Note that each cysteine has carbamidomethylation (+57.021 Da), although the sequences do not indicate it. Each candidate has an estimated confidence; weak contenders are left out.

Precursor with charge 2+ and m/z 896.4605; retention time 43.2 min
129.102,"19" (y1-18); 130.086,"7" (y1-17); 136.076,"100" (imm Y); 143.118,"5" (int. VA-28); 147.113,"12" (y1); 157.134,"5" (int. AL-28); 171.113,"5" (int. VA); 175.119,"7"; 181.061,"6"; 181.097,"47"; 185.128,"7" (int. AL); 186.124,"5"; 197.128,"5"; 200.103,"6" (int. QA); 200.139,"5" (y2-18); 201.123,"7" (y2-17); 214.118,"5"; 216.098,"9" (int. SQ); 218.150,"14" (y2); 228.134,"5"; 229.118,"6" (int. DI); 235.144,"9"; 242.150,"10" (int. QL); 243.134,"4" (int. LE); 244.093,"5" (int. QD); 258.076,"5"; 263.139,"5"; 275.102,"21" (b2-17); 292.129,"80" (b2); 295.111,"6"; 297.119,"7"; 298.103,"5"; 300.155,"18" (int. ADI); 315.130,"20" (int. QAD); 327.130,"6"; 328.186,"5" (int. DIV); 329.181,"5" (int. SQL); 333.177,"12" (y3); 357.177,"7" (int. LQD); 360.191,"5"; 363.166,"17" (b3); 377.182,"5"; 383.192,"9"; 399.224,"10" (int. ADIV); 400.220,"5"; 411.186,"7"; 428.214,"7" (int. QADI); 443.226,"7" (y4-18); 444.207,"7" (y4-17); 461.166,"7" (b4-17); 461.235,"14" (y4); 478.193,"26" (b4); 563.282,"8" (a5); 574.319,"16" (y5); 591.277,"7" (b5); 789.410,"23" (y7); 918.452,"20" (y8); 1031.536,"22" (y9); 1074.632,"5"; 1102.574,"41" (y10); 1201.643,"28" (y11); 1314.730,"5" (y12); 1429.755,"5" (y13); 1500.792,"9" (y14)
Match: YQADIVALESQLQDAK - 99%
Modified residues: none; Molecular formula: C78H126N20O28; Calculated monoisotopic mass: 1790.9050 Da; Bond coverage: 13 of 15; Precursor neutral mass: 1790.906 Da; Residues whose order the peaks leave open: Y1-Q2, S10-Q11

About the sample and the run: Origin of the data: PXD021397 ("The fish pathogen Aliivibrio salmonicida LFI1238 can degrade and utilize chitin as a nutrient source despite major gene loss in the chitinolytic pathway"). Biological source: Aliivibrio salmonicida LFI1238. Conditions of this sample: strain: LFI1238; medium: minimal medium with 1% beta-chitin as sole carbon source; time: mid-exponential phase. Protease: trypsin. Mass spectrometer Q Exactive, fragmentation HCD.